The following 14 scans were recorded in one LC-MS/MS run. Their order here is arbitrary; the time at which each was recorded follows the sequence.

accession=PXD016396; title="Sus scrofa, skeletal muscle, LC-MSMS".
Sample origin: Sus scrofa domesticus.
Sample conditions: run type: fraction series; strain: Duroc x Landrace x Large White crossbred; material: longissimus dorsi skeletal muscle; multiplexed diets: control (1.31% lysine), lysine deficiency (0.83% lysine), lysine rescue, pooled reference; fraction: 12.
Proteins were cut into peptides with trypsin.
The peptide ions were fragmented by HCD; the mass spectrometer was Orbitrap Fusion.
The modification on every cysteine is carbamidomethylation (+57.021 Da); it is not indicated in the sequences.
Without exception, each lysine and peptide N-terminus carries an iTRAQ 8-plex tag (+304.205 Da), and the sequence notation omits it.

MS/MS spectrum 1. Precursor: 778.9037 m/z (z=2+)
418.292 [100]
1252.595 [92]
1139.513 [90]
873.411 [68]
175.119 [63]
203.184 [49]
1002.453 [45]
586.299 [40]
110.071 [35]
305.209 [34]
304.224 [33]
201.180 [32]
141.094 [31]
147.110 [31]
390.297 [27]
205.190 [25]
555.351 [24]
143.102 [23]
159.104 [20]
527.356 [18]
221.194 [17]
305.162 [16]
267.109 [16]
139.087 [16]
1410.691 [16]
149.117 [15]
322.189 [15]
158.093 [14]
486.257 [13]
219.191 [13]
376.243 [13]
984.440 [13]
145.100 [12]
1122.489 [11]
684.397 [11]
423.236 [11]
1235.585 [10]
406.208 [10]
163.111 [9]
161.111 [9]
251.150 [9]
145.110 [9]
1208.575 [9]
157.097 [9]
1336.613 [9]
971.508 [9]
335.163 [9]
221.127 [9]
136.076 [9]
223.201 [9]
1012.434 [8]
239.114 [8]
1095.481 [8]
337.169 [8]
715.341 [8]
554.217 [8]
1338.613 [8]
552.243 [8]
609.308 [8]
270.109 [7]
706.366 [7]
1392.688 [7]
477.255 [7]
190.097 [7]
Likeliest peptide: LHEGTEYTFR
Probability correct: 99%
Peak labels:
m/z 175.12: y1
m/z 322.19: y2
m/z 423.24: y3
m/z 586.30: y4
m/z 715.34: y5
m/z 873.41: y7
m/z 1002.45: y8
m/z 1139.51: y9
m/z 418.29: b1
m/z 555.35: b2
m/z 684.40: b3
m/z 971.51: b6
m/z 486.26: b6²⁺
m/z 158.09: y1-NH3
m/z 305.16: y2-NH3
m/z 406.21: y3-NH3
m/z 984.44: y8-H2O
m/z 1122.49: y9-NH3
m/z 477.26: b6-H2O²⁺
m/z 609.31: b8-H2O²⁺
m/z 390.30: a1
m/z 527.36: a2
m/z 239.11: int. HE-CO
m/z 267.11: int. HE
m/z 110.07: imm H
m/z 136.08: imm Y
Retention time: 33.0 min

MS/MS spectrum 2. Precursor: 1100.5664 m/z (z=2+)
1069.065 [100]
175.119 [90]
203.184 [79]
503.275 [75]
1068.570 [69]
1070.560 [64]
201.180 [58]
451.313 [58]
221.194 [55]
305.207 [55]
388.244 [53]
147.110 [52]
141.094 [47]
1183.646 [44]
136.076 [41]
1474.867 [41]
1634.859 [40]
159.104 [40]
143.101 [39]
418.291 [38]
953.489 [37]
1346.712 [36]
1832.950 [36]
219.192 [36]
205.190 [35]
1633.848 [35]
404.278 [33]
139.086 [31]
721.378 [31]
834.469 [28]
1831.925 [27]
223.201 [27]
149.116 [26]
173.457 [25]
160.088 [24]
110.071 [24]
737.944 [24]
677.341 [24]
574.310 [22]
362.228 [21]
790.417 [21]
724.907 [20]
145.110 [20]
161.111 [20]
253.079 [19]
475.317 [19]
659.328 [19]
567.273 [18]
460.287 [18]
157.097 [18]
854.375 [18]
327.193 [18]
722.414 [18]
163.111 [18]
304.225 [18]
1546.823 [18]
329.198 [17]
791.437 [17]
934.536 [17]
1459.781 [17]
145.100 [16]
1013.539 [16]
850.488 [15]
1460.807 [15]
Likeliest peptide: M(+15.99)DSSLYLGYQYVTALR
Probability correct: 99%
Peak labels:
m/z 175.12: y1
m/z 460.29: y4
m/z 722.41: y6
m/z 850.49: y7
m/z 1013.54: y8
m/z 1070.56: y9
m/z 1183.65: y10
m/z 1346.71: y11
m/z 1459.78: y12
m/z 1546.82: y13
m/z 1633.85: y14
m/z 567.27: b2
m/z 503.28: b2-CH4SO
m/z 677.34: b4-CH4SO
m/z 790.42: b5-CH4SO
m/z 953.49: b6-CH4SO
m/z 1068.57: parent-CH4SO²⁺
m/z 136.08: imm Y
m/z 1069.07: parent-CH4SO²⁺ iso1
m/z 1634.86: y14 iso1
Retention time: 64.3 min

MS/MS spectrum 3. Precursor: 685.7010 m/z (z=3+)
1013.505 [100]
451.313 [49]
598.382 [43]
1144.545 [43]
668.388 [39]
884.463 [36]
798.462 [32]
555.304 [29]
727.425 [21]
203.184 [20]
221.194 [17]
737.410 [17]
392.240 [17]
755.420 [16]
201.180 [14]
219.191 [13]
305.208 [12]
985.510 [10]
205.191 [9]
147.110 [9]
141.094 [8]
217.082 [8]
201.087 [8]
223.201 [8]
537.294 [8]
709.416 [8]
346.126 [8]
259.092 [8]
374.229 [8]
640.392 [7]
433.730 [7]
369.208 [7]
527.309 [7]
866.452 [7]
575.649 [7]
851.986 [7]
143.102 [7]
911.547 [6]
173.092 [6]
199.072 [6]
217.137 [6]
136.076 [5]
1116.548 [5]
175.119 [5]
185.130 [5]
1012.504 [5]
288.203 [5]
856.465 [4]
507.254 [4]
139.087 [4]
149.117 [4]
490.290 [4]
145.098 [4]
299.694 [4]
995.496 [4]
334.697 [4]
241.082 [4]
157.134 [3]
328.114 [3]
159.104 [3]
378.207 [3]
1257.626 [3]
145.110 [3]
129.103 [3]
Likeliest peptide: SYLSEEMIAEFK
Probability correct: 99%
Peak labels:
m/z 451.31: y1
m/z 598.38: y2
m/z 299.69: y2²⁺
m/z 727.43: y3
m/z 798.46: y4
m/z 911.55: y5
m/z 392.24: b1
m/z 555.30: b2
m/z 668.39: b3
m/z 755.42: b4
m/z 884.46: b5
m/z 1013.51: b6
m/z 1144.55: b7
m/z 1257.63: b8
m/z 709.42: y3-H2O
m/z 537.29: b2-H2O
m/z 737.41: b4-H2O
m/z 866.45: b5-H2O
m/z 995.50: b6-H2O
m/z 527.31: a2
m/z 640.39: a3
m/z 856.47: a5
m/z 985.51: a6
m/z 1116.55: a7
m/z 173.09: int. AE-CO
m/z 199.07: int. SE-H2O
m/z 201.09: int. AE
m/z 217.08: int. SE
m/z 241.08: int. EE-H2O
m/z 259.09: int. EE
m/z 136.08: imm Y
Retention time: 65.0 min

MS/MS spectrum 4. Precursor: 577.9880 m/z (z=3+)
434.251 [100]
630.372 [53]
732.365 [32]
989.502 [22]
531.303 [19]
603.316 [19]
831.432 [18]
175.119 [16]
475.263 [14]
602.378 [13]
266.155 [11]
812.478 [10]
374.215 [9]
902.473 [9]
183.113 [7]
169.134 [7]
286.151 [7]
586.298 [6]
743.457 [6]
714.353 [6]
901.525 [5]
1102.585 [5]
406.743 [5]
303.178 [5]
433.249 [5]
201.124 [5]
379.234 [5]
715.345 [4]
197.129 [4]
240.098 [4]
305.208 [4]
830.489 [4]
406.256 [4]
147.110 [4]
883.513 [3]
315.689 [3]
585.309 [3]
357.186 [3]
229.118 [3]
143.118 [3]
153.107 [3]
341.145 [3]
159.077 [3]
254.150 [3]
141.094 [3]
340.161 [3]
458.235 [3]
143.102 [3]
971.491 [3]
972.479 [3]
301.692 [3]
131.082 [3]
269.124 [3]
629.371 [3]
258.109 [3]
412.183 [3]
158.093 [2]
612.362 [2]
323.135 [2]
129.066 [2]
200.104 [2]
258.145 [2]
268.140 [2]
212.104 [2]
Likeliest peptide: EPVISAVEQTAQR
Probability correct: 99%
Peak labels:
m/z 175.12: y1
m/z 303.18: y2
m/z 374.22: y3
m/z 475.26: y4
m/z 603.32: y5
m/z 732.37: y6
m/z 831.43: y7
m/z 902.47: y8
m/z 989.50: y9
m/z 1102.59: y10
m/z 434.25: b1
m/z 531.30: b2
m/z 630.37: b3
m/z 743.46: b4
m/z 830.49: b5
m/z 901.53: b6
m/z 158.09: y1-NH3
m/z 286.15: y2-NH3
m/z 357.19: y3-NH3
m/z 458.24: y4-NH3
m/z 585.31: y5-H2O
m/z 586.30: y5-NH3
m/z 714.35: y6-H2O
m/z 715.35: y6-NH3
m/z 971.49: y9-H2O
m/z 972.48: y9-NH3
m/z 612.36: b3-H2O
m/z 812.48: b5-H2O
m/z 883.51: b6-H2O
m/z 406.26: a1
m/z 602.38: a3
m/z 131.08: int. SA-CO
m/z 159.08: int. SA
m/z 169.13: int. PV-CO
m/z 183.11: int. IS-H2O
m/z 197.13: int. PV
m/z 200.10: int. AQ
m/z 201.12: int. IS
m/z 229.12: int. VE
m/z 240.10: int. EQ-H2O
m/z 258.11: int. EQ
m/z 258.15: int. SAV
Retention time: 50.5 min

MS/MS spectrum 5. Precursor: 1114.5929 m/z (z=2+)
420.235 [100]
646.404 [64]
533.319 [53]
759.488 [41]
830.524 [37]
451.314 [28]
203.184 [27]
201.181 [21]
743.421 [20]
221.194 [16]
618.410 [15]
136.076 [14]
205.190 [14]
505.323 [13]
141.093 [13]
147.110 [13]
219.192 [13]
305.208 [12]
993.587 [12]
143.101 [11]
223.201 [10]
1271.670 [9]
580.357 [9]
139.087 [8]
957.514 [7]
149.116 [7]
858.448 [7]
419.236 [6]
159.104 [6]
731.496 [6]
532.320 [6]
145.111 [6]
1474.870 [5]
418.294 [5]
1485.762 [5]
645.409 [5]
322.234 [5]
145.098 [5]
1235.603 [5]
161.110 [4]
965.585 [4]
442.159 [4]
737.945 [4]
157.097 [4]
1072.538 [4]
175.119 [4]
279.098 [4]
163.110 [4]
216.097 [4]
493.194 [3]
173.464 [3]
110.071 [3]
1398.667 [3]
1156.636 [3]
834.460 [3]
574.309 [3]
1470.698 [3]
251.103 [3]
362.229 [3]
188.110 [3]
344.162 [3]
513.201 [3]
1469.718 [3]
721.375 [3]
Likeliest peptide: DLLLAYYDVDYEK
Probability correct: 99%
Peak labels:
m/z 451.31: y1
m/z 580.36: y2
m/z 743.42: y3
m/z 858.45: y4
m/z 957.51: y5
m/z 1072.54: y6
m/z 1235.60: y7
m/z 1398.67: y8
m/z 420.24: b1
m/z 533.32: b2
m/z 646.40: b3
m/z 759.49: b4
m/z 830.52: b5
m/z 993.59: b6
m/z 1156.64: b7
m/z 1271.67: b8
m/z 1485.76: b10
m/z 505.32: a2
m/z 618.41: a3
m/z 731.50: a4
m/z 965.59: a6
m/z 251.10: int. YD-CO
m/z 279.10: int. YD
m/z 442.16: int. YYD
m/z 136.08: imm Y
Retention time: 64.3 min

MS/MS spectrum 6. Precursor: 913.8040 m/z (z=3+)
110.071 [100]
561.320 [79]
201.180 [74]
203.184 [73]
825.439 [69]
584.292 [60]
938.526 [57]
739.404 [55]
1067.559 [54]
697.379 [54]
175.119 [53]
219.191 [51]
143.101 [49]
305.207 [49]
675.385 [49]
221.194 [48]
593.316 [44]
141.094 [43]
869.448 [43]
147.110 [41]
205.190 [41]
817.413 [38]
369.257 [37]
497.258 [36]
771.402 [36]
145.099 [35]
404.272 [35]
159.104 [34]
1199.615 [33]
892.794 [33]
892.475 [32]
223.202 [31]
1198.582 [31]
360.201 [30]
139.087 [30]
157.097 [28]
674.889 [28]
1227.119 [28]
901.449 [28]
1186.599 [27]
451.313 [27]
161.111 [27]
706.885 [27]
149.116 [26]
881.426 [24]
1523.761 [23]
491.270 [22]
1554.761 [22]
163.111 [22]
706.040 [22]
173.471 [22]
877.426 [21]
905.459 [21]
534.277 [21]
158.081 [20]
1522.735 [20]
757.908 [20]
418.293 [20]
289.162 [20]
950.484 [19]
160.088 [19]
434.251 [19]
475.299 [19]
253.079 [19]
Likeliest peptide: KM(+15.99)EGDLNEMEIQLSHANR
Probability correct: 99%
Peak labels:
m/z 175.12: y1
m/z 289.16: y2
m/z 360.20: y3
m/z 497.26: y4
m/z 584.29: y5
m/z 697.38: y6
m/z 825.44: y7
m/z 938.53: y8
m/z 1067.56: y9
m/z 534.28: y9²⁺
m/z 1198.58: y10
m/z 1554.76: y13
m/z 369.26: b1²⁺
m/z 593.32: b5²⁺
m/z 706.89: b7²⁺
m/z 771.40: b8²⁺
m/z 901.45: b10²⁺
m/z 892.48: parent-CH4SO³⁺
m/z 110.07: imm H
Retention time: 44.8 min

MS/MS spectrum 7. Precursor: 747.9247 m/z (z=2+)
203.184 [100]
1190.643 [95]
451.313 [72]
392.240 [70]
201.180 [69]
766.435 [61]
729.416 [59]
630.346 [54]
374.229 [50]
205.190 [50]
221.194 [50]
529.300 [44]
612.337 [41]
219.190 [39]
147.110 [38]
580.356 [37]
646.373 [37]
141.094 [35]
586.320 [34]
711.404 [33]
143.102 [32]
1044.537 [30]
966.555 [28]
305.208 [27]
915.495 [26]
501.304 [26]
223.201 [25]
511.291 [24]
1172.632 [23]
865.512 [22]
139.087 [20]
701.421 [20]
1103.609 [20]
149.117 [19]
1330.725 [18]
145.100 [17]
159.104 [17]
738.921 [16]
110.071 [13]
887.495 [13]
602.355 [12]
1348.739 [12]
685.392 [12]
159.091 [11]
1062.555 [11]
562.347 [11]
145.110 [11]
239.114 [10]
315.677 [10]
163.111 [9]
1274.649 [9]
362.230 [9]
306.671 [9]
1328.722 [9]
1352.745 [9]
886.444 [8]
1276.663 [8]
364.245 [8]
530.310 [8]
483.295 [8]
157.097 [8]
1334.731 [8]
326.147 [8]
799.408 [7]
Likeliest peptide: SHTVWEK
Probability correct: 99%
Peak labels:
m/z 451.31: y1
m/z 580.36: y2
m/z 766.44: y3
m/z 865.51: y4
m/z 966.56: y5
m/z 1103.61: y6
m/z 392.24: b1
m/z 529.30: b2
m/z 630.35: b3
m/z 729.42: b4
m/z 915.50: b5
m/z 1044.54: b6
m/z 562.35: y2-H2O
m/z 511.29: b2-H2O
m/z 612.34: b3-H2O
m/z 711.40: b4-H2O
m/z 364.25: a1
m/z 501.30: a2
m/z 602.36: a3
m/z 701.42: a4
m/z 887.50: a5
m/z 738.92: parent-H2O²⁺
m/z 239.11: int. HT
m/z 110.07: imm H
m/z 159.09: imm W
Retention time: 25.3 min

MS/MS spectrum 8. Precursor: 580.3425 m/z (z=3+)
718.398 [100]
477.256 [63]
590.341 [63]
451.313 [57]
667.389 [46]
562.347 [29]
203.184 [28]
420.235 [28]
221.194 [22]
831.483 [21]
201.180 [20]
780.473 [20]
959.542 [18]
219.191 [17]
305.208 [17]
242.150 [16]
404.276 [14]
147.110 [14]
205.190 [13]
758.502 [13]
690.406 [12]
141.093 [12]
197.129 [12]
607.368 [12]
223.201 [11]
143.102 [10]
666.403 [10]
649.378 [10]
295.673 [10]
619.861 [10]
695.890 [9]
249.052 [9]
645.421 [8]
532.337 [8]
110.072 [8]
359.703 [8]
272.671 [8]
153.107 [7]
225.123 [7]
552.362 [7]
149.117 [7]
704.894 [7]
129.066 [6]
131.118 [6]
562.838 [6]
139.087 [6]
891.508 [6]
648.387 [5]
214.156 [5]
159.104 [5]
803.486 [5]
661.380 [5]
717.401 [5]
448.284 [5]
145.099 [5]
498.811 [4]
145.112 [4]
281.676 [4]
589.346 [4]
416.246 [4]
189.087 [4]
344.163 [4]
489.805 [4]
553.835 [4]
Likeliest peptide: DGLQLQLSEK
Probability correct: 99%
Peak labels:
m/z 451.31: y1
m/z 667.39: y3
m/z 780.47: y4
m/z 420.24: b1
m/z 477.26: b2
m/z 590.34: b3
m/z 718.40: b4
m/z 831.48: b5
m/z 959.54: b6
m/z 281.68: y2-H2O²⁺
m/z 649.38: y3-H2O
m/z 891.51: y5-NH3
m/z 562.35: a3
m/z 690.41: a4
m/z 803.49: a5
m/z 214.16: int. LQ-CO
m/z 242.15: int. LQ
Retention time: 46.8 min

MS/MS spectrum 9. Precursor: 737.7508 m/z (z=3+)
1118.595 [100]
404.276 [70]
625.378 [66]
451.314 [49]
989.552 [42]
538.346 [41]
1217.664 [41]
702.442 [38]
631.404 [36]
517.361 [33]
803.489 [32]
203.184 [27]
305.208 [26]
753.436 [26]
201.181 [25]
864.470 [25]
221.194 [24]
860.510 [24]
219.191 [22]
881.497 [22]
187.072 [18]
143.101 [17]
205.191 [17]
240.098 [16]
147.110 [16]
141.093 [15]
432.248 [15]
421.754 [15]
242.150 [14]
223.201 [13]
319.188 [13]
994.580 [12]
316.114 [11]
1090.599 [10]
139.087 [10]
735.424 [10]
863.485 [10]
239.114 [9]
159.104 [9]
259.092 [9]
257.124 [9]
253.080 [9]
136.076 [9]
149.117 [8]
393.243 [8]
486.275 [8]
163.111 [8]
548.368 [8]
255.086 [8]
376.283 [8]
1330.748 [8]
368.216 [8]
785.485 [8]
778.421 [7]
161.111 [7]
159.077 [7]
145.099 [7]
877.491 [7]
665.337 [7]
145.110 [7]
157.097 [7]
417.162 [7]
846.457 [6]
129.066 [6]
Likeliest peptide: VLNATGEEVIQQSSK
Probability correct: 99%
Peak labels:
m/z 451.31: y1
m/z 538.35: y2
m/z 625.38: y3
m/z 753.44: y4
m/z 881.50: y5
m/z 994.58: y6
m/z 404.28: b1
m/z 517.36: b2
m/z 631.40: b3
m/z 702.44: b4
m/z 803.49: b5
m/z 860.51: b6
m/z 989.55: b7
m/z 1118.60: b8
m/z 1217.66: b9
m/z 1330.75: b10
m/z 735.42: y4-H2O
m/z 368.22: y4-H2O²⁺
m/z 863.49: y5-H2O
m/z 864.47: y5-NH3
m/z 432.25: y5-H2O²⁺
m/z 785.49: b5-H2O
m/z 376.28: a1
m/z 1090.60: a8
m/z 159.08: int. TG
m/z 187.07: int. GE
m/z 242.15: int. IQ
m/z 257.12: int. QQ
m/z 259.09: int. EE
m/z 316.11: int. GEE
m/z 417.16: int. TGEE
Retention time: 50.6 min

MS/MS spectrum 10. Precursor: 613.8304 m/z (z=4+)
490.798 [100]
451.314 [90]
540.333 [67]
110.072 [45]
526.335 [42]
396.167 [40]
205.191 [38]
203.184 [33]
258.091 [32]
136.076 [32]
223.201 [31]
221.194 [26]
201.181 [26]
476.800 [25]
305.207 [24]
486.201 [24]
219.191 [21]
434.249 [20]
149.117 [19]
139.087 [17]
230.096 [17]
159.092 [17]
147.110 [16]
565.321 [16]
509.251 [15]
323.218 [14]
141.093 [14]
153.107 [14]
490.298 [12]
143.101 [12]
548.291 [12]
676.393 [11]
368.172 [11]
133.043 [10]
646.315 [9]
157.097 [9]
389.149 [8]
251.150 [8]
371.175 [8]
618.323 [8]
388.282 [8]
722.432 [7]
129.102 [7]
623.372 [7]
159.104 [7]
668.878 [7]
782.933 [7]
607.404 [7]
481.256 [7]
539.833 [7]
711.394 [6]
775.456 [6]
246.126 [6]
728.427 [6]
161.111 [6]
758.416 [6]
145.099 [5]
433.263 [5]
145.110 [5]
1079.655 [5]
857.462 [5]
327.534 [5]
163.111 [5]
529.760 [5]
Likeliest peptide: ENKVPCLDCNYK
Probability correct: 99%
Peak labels:
m/z 451.31: y1
m/z 728.43: y3
m/z 434.25: b1
m/z 548.29: b2
m/z 490.80: b3²⁺
m/z 1079.66: b4
m/z 540.33: b4²⁺
m/z 668.88: b6²⁺
m/z 782.93: b8²⁺
m/z 711.39: y3-NH3
m/z 133.04: imm C(cam)
m/z 136.08: imm Y
m/z 305.21: intact tag
Retention time: 38.4 min

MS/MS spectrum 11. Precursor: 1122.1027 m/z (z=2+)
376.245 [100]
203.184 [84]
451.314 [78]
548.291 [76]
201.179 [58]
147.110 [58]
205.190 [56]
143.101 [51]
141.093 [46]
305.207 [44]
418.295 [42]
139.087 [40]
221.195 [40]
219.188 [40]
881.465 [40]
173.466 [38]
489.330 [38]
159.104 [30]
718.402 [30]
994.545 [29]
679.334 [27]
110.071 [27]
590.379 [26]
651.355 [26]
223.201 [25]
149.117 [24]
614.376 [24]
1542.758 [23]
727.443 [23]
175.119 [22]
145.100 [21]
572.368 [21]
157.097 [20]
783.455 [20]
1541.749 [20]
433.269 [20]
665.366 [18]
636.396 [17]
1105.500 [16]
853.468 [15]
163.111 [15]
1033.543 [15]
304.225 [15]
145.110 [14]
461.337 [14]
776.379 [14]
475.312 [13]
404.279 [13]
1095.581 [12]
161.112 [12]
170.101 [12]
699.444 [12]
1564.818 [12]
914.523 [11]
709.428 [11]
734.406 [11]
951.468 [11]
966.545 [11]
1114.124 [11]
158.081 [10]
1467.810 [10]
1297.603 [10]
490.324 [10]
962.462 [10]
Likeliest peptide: AITHLNNNFMFGQK
Probability correct: 99%
Peak labels:
m/z 451.31: y1
m/z 636.40: y3
m/z 783.46: y4
m/z 914.52: y5
m/z 376.25: b1
m/z 489.33: b2
m/z 590.38: b3
m/z 727.44: b4
m/z 665.37: b9²⁺
m/z 572.37: b3-H2O
m/z 709.43: b4-H2O
m/z 461.34: a2
m/z 699.44: a4
m/z 110.07: imm H
Retention time: 51.2 min

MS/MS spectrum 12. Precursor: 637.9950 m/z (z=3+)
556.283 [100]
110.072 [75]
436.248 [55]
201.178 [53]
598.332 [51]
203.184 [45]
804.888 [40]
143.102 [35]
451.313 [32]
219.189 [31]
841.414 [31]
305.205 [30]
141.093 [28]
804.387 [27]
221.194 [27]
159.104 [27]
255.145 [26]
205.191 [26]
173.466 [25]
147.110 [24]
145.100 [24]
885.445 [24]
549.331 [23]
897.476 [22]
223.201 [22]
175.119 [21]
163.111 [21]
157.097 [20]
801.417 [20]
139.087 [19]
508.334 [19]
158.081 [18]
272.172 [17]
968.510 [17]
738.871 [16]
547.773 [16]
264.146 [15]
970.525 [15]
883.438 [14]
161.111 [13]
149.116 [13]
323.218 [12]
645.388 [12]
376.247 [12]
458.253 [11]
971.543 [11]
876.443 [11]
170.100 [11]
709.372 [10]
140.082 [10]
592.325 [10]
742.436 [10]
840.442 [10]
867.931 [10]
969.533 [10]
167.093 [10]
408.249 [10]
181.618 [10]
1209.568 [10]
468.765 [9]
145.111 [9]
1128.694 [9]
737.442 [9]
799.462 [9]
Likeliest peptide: MLHDNRNEPTQPR
Probability correct: 99%
Peak labels:
m/z 175.12: y1
m/z 272.17: y2
m/z 598.33: y5
m/z 841.41: y7
m/z 556.28: y9²⁺
m/z 738.87: y12²⁺
m/z 436.25: b1
m/z 549.33: b2
m/z 801.42: b4
m/z 255.15: y2-NH3
m/z 709.37: y6-H2O
m/z 547.77: y9-NH3²⁺
m/z 1209.57: y10-NH3
m/z 110.07: imm H
Retention time: 18.3 min

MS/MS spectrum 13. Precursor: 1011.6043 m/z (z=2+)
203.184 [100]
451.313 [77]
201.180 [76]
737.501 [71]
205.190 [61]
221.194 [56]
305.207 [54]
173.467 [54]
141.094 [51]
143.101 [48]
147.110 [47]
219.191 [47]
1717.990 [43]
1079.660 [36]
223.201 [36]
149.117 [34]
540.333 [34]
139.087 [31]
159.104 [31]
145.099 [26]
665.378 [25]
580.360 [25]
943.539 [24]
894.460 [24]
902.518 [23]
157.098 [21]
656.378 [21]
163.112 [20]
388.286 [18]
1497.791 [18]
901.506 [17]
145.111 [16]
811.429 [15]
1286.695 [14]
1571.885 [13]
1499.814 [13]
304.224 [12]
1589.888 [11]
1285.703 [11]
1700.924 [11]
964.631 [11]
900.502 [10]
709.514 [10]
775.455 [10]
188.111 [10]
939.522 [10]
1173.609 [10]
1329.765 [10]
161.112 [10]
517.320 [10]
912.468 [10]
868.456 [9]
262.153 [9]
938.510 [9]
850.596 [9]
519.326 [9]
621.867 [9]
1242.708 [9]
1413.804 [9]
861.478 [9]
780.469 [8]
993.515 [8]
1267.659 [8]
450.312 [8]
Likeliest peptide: KLNDYSIEK
Probability correct: 99%
Peak labels:
m/z 451.31: y1
m/z 580.36: y2
m/z 780.47: y4
m/z 943.54: y5
m/z 1285.70: y8
m/z 737.50: b1
m/z 850.60: b2
m/z 964.63: b3
m/z 1079.66: b4
m/z 540.33: b4²⁺
m/z 1242.71: b5
m/z 621.87: b5²⁺
m/z 1329.77: b6
m/z 665.38: b6²⁺
m/z 1571.89: b8
m/z 1267.66: y8-H2O
m/z 656.38: b6-H2O²⁺
m/z 709.51: a1
Retention time: 37.4 min

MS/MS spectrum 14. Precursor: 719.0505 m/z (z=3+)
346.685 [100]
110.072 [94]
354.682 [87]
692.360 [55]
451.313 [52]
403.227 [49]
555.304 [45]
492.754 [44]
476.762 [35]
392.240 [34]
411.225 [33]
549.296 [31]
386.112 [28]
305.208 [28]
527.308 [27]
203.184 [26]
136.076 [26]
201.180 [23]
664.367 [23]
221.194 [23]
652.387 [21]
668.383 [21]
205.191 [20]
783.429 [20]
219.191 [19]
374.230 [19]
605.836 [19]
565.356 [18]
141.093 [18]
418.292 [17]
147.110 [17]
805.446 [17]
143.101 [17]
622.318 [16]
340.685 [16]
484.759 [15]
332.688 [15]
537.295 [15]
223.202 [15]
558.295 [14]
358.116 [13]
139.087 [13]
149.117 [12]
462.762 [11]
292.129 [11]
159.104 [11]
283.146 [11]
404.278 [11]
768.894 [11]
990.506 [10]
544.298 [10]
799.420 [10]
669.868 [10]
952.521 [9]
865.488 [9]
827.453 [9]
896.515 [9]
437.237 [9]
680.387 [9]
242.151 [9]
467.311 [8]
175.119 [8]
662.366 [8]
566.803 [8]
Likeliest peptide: SYHIFYQIM(+15.99)SNK
Probability correct: 99%
Peak labels:
m/z 451.31: y1
m/z 565.36: y2
m/z 652.39: y3
m/z 799.42: y4
m/z 392.24: b1
m/z 555.30: b2
m/z 692.36: b3
m/z 346.69: b3²⁺
m/z 805.45: b4
m/z 403.23: b4²⁺
m/z 952.52: b5
m/z 476.76: b5²⁺
m/z 558.30: b6²⁺
m/z 622.32: b7²⁺
m/z 537.30: b2-H2O
m/z 527.31: a2
m/z 664.37: a3
m/z 292.13: int. YQ
m/z 110.07: imm H
m/z 136.08: imm Y
m/z 305.21: intact tag
Retention time: 58.6 min